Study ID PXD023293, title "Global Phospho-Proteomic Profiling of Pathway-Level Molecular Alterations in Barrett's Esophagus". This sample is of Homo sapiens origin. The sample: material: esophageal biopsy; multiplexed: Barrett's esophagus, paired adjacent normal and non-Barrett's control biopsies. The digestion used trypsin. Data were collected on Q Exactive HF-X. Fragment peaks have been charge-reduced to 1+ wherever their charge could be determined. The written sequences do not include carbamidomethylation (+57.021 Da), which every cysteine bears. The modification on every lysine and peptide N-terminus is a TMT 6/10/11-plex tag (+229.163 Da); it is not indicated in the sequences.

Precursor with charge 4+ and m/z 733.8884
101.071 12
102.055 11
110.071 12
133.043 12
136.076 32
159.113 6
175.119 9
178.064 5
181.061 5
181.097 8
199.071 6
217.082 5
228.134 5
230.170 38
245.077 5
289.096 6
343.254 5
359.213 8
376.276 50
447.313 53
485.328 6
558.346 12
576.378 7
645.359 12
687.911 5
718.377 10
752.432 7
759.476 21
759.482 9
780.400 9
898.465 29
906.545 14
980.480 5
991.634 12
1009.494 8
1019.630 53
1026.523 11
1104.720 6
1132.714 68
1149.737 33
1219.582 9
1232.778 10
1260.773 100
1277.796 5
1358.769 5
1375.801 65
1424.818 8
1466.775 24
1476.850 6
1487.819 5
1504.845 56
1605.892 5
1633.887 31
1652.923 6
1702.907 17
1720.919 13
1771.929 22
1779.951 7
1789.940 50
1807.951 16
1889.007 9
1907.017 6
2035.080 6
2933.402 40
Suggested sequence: KGDFLLQN(deam)EESSVQYCQAK, 80%
Measured neutral mass: 2931.524 Da
Peaks accounted for:
* 101.071 = immonium Q
* 102.055 = immonium E
* 133.043 = immonium C(cam)
* 136.076 = immonium Y
* 199.071 = int(ES-18)
* 217.082 = int(ES)
* 228.134 = int(VQ)
* 230.170 = cleaved tag
* 245.077 = int(N(deam)E)
* 289.096 = int(CQ)
* 376.276 = y1
* 447.313 = y2
* 558.346 = y3-17
* 718.377 = y4-17
* 759.476 = b3
* 898.465 = y5
* 906.545 = b4
* 991.634 = a5
* 1009.494 = y6-17
* 1019.630 = b5
* 1026.523 = y6
* 1104.720 = a6
* 1132.714 = b6
* 1232.778 = a7
* 1260.773 = b7
* 1358.769 = b8-17
* 1375.801 = b8
* 1466.775 = p(2+)
* 1476.850 = a9
* 1487.819 = b9-17
* 1504.845 = b9
* 1605.892 = a10
* 1633.887 = b10
* 1702.907 = b11-18
* 1720.919 = b11
* 1779.951 = a12
* 1789.940 = b12-18
* 1807.951 = b12
* 1889.007 = b13-18
* 1907.017 = b13
* 2035.080 = b14